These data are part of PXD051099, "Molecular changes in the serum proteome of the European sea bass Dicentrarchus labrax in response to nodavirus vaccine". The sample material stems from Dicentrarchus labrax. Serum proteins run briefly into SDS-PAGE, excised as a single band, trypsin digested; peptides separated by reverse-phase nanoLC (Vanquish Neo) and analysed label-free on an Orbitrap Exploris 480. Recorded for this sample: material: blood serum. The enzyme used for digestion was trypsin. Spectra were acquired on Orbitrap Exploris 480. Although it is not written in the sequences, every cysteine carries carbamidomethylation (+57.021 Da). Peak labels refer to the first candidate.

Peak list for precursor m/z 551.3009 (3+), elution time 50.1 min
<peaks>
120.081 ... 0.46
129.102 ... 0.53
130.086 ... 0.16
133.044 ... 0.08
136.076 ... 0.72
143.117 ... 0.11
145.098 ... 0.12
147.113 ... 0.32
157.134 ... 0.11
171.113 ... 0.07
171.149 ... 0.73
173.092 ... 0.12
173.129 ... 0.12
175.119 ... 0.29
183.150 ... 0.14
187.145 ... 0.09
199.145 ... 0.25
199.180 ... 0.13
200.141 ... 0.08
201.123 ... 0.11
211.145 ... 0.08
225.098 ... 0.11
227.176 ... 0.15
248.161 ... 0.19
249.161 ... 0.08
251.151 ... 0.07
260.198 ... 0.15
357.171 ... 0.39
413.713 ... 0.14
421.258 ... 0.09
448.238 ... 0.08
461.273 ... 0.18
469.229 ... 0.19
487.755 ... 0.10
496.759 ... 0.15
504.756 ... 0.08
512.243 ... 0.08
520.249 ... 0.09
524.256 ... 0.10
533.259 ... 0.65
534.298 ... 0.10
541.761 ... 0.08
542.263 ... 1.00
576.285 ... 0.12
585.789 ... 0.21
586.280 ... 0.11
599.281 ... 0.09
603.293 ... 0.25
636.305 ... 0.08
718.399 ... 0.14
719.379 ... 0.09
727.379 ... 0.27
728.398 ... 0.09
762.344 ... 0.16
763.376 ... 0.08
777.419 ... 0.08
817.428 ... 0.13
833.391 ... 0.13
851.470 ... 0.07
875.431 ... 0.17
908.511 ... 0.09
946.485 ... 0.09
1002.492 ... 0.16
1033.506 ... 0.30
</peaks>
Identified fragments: y1 +K = 147.113 | y2 +T = 248.161 | y5 +PEE = 603.293 | y7 +TE = 833.391 | y8 +L = 946.485 | y9 +S = 1033.506 | y10^2+ +H = 585.789 | y13^2+ +LGL = 727.379 | b2 +VV = 199.145 | y1-18 = 129.102 | y1-17 = 130.086 | y5-17 = 586.280 | a2 = 171.149 | int. LGLH = 421.258
Ranked matches:
1. VVLGLHSLTEPEETK (0.99)
Chemical formula: C73H122N18O25 | Share of listed intensity explained: 30% | Bond coverage: 8 of 14 | Protein's organism: Dicentrarchus labrax | Observed mass: 1650.881 Da